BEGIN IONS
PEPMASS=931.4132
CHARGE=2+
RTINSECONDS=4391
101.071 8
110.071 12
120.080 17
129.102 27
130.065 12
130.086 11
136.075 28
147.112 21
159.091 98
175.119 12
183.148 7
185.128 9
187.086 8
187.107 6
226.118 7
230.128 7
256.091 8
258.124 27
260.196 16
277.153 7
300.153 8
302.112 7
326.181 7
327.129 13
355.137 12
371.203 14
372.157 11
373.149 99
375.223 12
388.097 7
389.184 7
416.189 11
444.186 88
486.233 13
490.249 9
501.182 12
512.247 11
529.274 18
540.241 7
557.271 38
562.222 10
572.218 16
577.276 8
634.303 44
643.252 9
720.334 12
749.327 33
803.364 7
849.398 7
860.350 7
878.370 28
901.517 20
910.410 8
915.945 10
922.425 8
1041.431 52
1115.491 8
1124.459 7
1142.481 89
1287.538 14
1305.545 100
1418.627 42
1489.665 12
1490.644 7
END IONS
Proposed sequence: ADWALYTYEDGSDDLK [99%]
Formula: C83H116N18O31
Calculated monoisotopic mass: 1860.8054 Da
Precursor mass error: +3.5 ppm
Intensity explained: 76%
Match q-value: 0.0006
Protein: Drebrin (DBN1, Q16643)
Location: 27-42
Taxon: Homo sapiens
Measured neutral mass: 1860.812 Da
What each peak is:
m/z 1305.545: y11
m/z 373.149: b3
m/z 159.091: imm. W
m/z 1142.481: y10
m/z 444.186: b4
m/z 1041.431: y9
m/z 634.303: y6
m/z 1418.627: y12
m/z 557.271: b5
m/z 749.327: y7
m/z 136.075: imm. Y
m/z 878.370: y8
m/z 258.124: int WA
m/z 129.102: y1-18
m/z 147.112: y1
m/z 529.274: a5
m/z 260.196: y2
m/z 1287.538: y11-18
m/z 486.233: int DWAL
m/z 355.137: b3-18
m/z 375.223: y3
m/z 1489.665: y13
m/z 720.334: b6
m/z 416.189: a4
m/z 130.086: y1-17
m/z 185.128: int AL
m/z 490.249: y4
m/z 577.276: y5
m/z 302.112: int DW
m/z 277.153: int LY
m/z 803.364: b7-18
m/z 230.128: int WA-28

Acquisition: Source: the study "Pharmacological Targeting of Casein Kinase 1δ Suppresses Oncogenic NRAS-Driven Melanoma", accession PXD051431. The analysed material came from Homo sapiens. Recorded for this sample: material: cells; treatment: bait: FLAG-S-USP46; extract: tandem affinity purification (anti-FLAG then S-protein). For digestion, trypsin was used. The instrument was Q Exactive, and the fragmentation method was HCD.